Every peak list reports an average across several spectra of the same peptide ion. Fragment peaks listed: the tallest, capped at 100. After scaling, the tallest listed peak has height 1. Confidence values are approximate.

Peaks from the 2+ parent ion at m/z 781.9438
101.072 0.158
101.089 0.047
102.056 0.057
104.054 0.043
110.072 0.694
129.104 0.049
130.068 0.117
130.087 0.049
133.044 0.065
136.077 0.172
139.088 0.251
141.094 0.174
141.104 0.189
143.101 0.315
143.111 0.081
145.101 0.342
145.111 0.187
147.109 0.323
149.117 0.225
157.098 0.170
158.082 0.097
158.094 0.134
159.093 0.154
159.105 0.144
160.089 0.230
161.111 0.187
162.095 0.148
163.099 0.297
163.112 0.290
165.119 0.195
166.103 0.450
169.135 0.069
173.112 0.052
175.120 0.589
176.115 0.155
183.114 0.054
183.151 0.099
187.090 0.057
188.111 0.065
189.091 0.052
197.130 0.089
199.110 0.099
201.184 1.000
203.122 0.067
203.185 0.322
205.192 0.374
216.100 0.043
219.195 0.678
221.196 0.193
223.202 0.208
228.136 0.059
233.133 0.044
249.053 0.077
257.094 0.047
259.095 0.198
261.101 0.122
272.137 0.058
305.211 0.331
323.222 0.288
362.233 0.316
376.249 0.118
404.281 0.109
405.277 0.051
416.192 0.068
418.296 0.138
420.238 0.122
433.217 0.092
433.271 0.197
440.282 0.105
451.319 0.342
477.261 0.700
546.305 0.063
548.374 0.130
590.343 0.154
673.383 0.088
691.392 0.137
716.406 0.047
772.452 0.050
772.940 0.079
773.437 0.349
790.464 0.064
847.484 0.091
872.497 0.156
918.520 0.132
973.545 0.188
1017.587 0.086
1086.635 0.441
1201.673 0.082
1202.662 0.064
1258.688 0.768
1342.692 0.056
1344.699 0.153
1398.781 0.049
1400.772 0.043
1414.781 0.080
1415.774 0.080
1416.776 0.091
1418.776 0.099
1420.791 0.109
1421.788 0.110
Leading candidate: (itraq8)-GDLTVGAVLSGNR (confidence 99%)
Modifications: an iTRAQ 8-plex tag on the N-terminus | Theoretical neutral mass: 1561.8731 Da | Matched intensity: 26%
Fragment assignments: 477.261 b2 | 175.120 y1 | 1086.635 y11 | 773.437 y8 | 305.211 tag ion | 362.233 b1 | 973.545 y10 | 872.497 y9 | 590.343 b3 | 691.392 b4 | 158.094 y1-NH3 | 918.520 b7 | 433.217 y4 | 847.484 b6 | 673.383 b4-H2O | 1017.587 b8 | 1201.673 y12 | 772.940 precursor-H2O(2+) | 416.192 y4-NH3 | 1202.662 y12 13C | 790.464 b5 | 546.305 y5 | 228.136 int(VGA) | 272.137 y2-NH3 | 772.452 b5-H2O | 716.406 y7

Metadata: The origin of the sample is Escherichia coli. Fragmentation mode: HCD.